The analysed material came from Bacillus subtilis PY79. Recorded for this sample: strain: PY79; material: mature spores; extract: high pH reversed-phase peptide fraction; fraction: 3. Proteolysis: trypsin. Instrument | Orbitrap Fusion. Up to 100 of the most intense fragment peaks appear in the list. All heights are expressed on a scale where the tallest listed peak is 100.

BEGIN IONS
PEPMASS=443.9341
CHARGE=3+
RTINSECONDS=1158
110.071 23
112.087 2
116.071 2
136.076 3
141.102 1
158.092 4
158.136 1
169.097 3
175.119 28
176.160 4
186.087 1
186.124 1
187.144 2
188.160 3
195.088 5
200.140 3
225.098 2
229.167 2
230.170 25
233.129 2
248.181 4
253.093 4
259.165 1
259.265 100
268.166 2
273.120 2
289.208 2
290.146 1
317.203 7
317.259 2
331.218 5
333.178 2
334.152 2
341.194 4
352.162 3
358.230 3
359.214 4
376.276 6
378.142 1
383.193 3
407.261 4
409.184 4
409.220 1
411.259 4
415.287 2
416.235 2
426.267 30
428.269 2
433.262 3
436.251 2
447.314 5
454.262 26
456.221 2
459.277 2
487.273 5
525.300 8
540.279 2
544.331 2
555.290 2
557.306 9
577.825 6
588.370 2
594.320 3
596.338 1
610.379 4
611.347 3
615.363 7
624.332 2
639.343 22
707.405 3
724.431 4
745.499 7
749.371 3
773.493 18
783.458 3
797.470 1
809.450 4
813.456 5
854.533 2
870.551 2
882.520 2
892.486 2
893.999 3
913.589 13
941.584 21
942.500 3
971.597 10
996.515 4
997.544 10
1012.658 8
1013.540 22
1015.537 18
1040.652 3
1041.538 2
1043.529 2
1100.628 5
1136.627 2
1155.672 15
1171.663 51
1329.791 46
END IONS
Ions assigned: y1 175.119; y2 290.146; y5 557.306; b1 359.214; b2 416.235; b3 773.493; b4 870.551; b5 941.584; b6 1040.652; b7 1155.672; y1-NH3 158.092; y2-NH3 273.120; y5-NH3 540.279; a1 331.218; a3 745.499; a5 913.589; a6 1012.658; precursor 1329.791; immonium R-NH3 112.087; whole tag 230.170
Best candidate: [TMT6plex]-EGK[TMT6plex]PAVDR
Certainty: very high, 99%
PTMs: a TMT 6/10/11-plex tag on the N-terminus and a TMT 6/10/11-plex tag on K3; Calculated mass: 1328.7818 Da; Mass error: -1.0 ppm; Share of listed intensity explained: 30%; Backbone bonds with an ion: 7 of 7; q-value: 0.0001; Protein's organism: Bacillus subtilis; Measured neutral mass: 1328.780 Da